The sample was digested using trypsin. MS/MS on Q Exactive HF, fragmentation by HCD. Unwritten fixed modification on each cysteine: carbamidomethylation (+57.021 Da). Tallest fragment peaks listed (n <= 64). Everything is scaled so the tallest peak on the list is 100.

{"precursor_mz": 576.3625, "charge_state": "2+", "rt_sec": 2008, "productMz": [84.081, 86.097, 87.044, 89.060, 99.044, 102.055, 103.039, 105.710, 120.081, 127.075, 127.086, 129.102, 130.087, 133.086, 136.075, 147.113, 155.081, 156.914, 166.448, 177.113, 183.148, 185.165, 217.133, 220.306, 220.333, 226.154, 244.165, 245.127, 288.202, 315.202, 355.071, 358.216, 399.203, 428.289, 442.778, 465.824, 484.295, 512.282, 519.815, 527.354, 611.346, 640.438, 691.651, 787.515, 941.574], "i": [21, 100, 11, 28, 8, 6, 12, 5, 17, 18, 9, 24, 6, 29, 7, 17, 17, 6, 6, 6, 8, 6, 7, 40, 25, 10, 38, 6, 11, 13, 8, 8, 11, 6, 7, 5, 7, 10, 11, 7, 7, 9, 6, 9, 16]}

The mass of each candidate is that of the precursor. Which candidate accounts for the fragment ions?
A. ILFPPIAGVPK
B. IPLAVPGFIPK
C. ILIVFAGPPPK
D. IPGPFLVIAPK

IPGPFLVIAPK, labeled D. Totals of matched b and y ions: 3 for A, 4 for B, 3 for C and 11 for D.

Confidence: confident, 99%
Ion assignments: 84.081 K-NH3 immonium | 86.097 L/I immonium | 120.081 F immonium | 127.086 PG-CO internal | 129.102 y1-H2O | 130.087 y1-NH3 | 147.113 y1 | 155.081 PG internal | 183.148 a2 | 217.133 PF-CO internal | 226.154 y2-H2O | 244.165 y2 | 245.127 PF internal | 315.202 y3 | 399.203 PGPF internal | 428.289 y4 | 442.778 y8++ | 512.282 b5 | 519.815 y10++ | 527.354 y5 | 640.438 y6 | 787.515 y7 | 941.574 y9